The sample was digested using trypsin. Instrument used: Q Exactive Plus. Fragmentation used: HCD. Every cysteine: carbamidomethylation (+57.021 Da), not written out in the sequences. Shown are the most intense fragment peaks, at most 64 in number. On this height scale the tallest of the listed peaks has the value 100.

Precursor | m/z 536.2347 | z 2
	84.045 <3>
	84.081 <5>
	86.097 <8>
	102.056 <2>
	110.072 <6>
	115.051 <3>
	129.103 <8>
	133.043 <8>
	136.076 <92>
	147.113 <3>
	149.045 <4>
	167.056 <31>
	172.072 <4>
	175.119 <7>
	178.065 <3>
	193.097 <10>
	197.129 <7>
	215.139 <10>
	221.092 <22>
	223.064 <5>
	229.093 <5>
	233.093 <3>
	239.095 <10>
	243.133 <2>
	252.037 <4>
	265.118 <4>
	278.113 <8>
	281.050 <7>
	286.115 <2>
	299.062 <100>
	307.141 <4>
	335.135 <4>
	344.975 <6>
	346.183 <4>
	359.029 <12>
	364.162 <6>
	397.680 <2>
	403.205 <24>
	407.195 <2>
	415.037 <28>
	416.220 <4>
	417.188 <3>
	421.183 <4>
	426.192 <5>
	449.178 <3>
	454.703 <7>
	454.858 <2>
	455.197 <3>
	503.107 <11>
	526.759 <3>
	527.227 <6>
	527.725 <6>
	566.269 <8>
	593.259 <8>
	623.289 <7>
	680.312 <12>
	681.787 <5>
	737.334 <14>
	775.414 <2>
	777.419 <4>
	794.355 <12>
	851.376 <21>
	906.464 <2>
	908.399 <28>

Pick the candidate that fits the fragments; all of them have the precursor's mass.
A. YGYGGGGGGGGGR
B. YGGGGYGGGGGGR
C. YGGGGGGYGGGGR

YGGGGGGYGGGGR, listed as C.

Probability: 0.99
Annotated peaks:
- 136.076: immonium Y
- 908.399: y12
- 403.205: y5
- 221.092: b2
- 851.376: y11
- 737.334: y9
- 794.355: y10
- 680.312: y8
- 193.097: a2
- 278.113: b3
- 566.269: y6
- 175.119: y1
- 623.289: y7
- 454.703: y12^2+
- 527.725: p-17^2+
- 527.227: p-18^2+
- 229.093: internal GGGG
- 426.192: y11^2+
- 421.183: a6
- 307.141: a4
- 172.072: internal GGG
- 335.135: b4
- 346.183: y4
- 115.051: internal GG
- 449.178: b6
- 397.680: y10^2+